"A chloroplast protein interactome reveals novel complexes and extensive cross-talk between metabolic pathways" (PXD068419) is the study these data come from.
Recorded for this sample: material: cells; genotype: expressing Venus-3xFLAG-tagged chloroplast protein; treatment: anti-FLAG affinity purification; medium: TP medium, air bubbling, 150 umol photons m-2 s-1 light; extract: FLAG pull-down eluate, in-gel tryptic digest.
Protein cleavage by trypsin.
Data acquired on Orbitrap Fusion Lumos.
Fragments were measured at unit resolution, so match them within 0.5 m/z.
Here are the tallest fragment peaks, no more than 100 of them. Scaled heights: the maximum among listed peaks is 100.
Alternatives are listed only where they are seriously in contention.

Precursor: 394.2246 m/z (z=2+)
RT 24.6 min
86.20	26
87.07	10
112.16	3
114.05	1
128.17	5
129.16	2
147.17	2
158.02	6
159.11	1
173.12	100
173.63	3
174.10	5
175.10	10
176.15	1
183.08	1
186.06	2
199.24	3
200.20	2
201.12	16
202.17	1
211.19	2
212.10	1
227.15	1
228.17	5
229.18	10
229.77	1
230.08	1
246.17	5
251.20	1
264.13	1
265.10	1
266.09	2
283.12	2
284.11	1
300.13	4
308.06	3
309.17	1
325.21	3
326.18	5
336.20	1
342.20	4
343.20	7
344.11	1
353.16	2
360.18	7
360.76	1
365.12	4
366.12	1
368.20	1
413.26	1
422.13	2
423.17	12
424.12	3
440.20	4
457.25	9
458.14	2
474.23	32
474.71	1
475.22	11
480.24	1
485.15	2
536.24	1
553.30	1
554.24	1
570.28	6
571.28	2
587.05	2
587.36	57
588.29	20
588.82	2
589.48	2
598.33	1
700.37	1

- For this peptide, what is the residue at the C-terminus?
  Arginine, written R.

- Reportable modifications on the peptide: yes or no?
  No, nothing to report.

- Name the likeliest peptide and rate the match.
  SLLNNAR
Match probability: 99%

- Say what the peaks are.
  86.20: imm. L/I, 158.02: y1-NH3, 173.12: a2, 175.10: y1, 201.12: b2, 228.17: y2-H2O, 229.18: y2-NH3, 246.17: y2, 342.20: y3-H2O, 343.20: y3-NH3, 360.18: y3, 457.25: y4-NH3, 458.14: y4-NH3 M+1, 474.23: y4, 570.28: y5-NH3, 571.28: y5-NH3 M+1, 587.36: y5, 588.29: y5 M+1

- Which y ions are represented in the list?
  y1, y2, y3, y4 and y5.

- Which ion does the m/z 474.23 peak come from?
  For m/z 474.23, the assignment is y4: the last 4 residues (NNAR), charge 1+.